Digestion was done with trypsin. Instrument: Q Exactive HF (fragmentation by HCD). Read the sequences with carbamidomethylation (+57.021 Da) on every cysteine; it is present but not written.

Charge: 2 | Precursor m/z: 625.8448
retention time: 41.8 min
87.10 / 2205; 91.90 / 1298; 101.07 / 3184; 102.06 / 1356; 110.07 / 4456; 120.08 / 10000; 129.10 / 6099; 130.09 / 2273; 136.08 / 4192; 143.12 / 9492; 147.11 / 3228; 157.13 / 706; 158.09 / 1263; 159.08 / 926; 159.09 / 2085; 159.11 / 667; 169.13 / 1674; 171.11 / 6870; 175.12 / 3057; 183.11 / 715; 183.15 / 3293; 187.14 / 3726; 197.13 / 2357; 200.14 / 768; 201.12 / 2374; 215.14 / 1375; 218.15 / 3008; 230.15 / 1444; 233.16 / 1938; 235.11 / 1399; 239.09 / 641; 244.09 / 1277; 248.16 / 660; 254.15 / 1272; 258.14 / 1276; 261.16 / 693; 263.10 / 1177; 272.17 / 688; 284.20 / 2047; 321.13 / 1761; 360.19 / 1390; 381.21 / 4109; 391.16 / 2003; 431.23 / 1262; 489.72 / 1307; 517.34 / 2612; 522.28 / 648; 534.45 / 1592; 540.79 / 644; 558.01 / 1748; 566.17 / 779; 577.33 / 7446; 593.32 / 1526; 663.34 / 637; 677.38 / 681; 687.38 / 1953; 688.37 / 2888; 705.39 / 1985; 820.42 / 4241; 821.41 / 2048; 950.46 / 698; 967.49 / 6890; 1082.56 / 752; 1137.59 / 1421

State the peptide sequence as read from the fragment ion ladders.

The neutral mass calculated from the precursor m/z 625.8448 and charge 2+ is 1249.675 Da.

The y series is read from the C-terminus and starts from water plus a proton (19.018):
y1 147.11: +128.09 = K
y2 218.15: +71.04 = A
y3 381.21: +163.06 = Y
y5 577.33: +196.12 = a gap, perhaps P + V
y6 705.39: +128.06 = Q
y7 820.42: +115.03 = D
y8 967.49: +147.07 = F
y10 1137.59: +170.10 = a gap, perhaps A + V, or G + L/I
From: last y ion; to: whole peptide (MH+); difference: 113.09 = L/I

Take a proton (1.007) as the start and read the b series from the N-terminus:
b2 171.11: +170.10 = a gap, perhaps A + V, or G + L/I
b3 284.20: +113.09 = L/I

Between the cleavages of b 171.11 and y 1137.59, by the precursor mass: 57.01 = G

Putting the steps together: LGLFDQ<196.12>YAK. This is not a full sequence. Leu and Ile weigh the same, so both are written L.

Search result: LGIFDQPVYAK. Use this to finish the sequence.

196.12: PV, 196.121 by calculation
Peptide mass: 1249.671 Da (calculated).

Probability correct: 0.99
Matched peaks:
| m/z | ion |
|---|---|
| 120.08 | imm. F |
| 143.12 | a2 |
| 577.33 | y5 |
| 967.49 | y8 |
| 171.11 | b2 |
| 129.10 | y1-H2O |
| 820.42 | y7 |
| 136.08 | imm. Y |
| 381.21 | y3 |
| 147.11 | y1 |
| 101.07 | imm. Q |
| 218.15 | y2 |
| 688.37 | y6-NH3 |
| 201.12 | y2-NH3 |
| 197.13 | int(PV) |
| 130.09 | y1-NH3 |
| 284.20 | b3 |
| 391.16 | int(FDQ) |
| 705.39 | y6 |
| 233.16 | int(IF-CO) |
| 169.13 | int(PV-CO) |
| 1137.59 | y10 |
| 235.11 | int(YA) |
| 360.19 | int(PVY) |
| 244.09 | int(DQ) |
| 431.23 | int(PVYA) |
| 263.10 | int(FD) |
| 200.14 | y2-H2O |
| 950.46 | y8-NH3 |
| 261.16 | int(IF) |
| 540.79 | y9++ |